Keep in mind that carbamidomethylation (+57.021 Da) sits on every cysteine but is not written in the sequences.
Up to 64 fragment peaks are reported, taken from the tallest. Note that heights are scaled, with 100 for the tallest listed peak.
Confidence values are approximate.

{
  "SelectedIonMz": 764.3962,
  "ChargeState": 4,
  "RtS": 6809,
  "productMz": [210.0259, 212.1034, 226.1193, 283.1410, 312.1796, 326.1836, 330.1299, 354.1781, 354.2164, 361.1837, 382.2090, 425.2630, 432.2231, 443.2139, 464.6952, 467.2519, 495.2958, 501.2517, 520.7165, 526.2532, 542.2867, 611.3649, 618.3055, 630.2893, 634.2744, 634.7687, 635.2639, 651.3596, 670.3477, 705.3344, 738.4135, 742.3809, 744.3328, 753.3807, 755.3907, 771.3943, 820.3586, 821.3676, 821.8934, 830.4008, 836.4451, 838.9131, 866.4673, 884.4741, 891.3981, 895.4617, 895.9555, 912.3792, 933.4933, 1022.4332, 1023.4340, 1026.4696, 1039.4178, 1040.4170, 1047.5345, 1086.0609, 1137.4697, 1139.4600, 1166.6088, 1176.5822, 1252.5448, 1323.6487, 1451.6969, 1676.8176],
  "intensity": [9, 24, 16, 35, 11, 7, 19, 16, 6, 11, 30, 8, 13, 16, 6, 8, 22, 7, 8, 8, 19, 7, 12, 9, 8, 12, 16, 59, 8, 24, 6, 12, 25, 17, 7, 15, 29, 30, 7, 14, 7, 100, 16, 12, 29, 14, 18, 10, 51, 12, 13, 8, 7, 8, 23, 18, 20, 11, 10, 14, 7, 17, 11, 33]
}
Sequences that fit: {"AEELVQTIPNAVIPQQFENPANPEIHR": 0.99}
Molecular formula: C135H212N38O43
Calculated mass: 3053.5570 Da
Precursor error: -0.4 ppm
Cleavages seen: 18 of 26
Order not shown by the fragments: A1-E3, P9-A11, P14-Q15, A21-N22, P23-E24, H26-R27
Fragment matches: y_14++ at 838.9131; y_5 at 651.3596; y_8 at 933.4933; internal-PNA at 283.1410; y_14 at 1676.8176; internal-PNAV at 382.2090; internal-PQQFEN at 744.3328; internal-PN at 212.1034; y_9 at 1047.5345; internal-PNAVI at 495.2958; b_5 at 542.2867; b_3 at 330.1299; y_15++ iso1 at 895.9555; y_19++ at 1086.0609; b_7-H2O at 753.3807; y_11 at 1323.6487; b_4 at 443.2139; internal-PQQ at 354.1781; internal-PQ at 226.1193; b_8-H2O at 866.4673; b_7 at 771.3943; y_15++ at 895.4617; y_14-NH3++ at 830.4008; y_10 at 1176.5822; b_8 at 884.4741; y_12 at 1451.6969; y_2 at 312.1796; b_11 at 1166.6088; internal-PQQFE at 630.2893; y_8++ at 467.2519; b_6 at 670.3477; y_3 at 425.2630; y_7 at 836.4451; y_5++ at 326.1836
Further peaks fit a co-eluting peptide: MGYM[Oxidation]HFGAQLDMADSWAGER/3 at m/z 763.65, with y_3 at 361.1837; y_4 at 432.2231; y_5 at 618.3055; y_6 at 705.3344; y_7 at 820.3586; y_8 at 891.3981; y_9 at 1022.4332; b_9 at 1039.4178; y_10 at 1137.4697

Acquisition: Proteins were digested with trypsin. Data acquired on Q Exactive.